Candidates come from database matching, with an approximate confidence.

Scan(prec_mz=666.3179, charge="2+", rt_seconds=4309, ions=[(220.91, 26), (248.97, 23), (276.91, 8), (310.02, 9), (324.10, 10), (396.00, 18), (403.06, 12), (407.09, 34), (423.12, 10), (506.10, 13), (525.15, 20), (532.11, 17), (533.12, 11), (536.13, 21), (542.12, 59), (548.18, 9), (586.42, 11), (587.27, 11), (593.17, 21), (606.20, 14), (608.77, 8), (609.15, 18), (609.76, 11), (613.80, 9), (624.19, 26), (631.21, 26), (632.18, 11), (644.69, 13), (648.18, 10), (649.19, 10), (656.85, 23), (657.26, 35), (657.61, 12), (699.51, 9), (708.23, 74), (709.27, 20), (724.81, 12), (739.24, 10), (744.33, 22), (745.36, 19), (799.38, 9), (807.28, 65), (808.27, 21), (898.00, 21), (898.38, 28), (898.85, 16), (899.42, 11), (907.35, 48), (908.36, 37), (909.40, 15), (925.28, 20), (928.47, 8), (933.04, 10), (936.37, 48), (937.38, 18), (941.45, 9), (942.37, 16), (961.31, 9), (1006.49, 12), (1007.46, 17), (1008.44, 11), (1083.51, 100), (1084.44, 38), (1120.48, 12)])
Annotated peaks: 407.09 y3, 506.10 y4, 593.17 y5, 708.23 y6, 807.28 y7, 936.37 y8, 1083.51 y9, 542.12 y9(2+), 248.97 b2, 396.00 b3, 525.15 b4, 624.19 b5, 739.24 b6, 925.28 b8, 606.20 b5-18, 907.35 b8-18, 657.26 precursor-18(2+), 709.27 y6 13C, 937.38 y8 13C, 1084.44 y9 13C
Leading candidate: TFFEVDSVTMR (confidence 99%)
Mods: none
Intensity explained: 53%
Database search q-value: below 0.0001
Residues the ladder does not order: T1-F2, T9-R11

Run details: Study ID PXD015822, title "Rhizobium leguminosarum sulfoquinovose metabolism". Material from Rhizobium cf. leguminosarum was analysed. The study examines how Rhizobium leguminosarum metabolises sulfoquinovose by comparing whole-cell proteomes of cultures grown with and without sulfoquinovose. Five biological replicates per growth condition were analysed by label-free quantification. Experimental condition: material: whole cell lysate; treatment: sulfoquinovose. The protease used was trypsin. Mass spectrometer: LTQ Orbitrap Elite. Fragmentation method: CID. Fragment masses are of low resolution, good to about 0.5 m/z.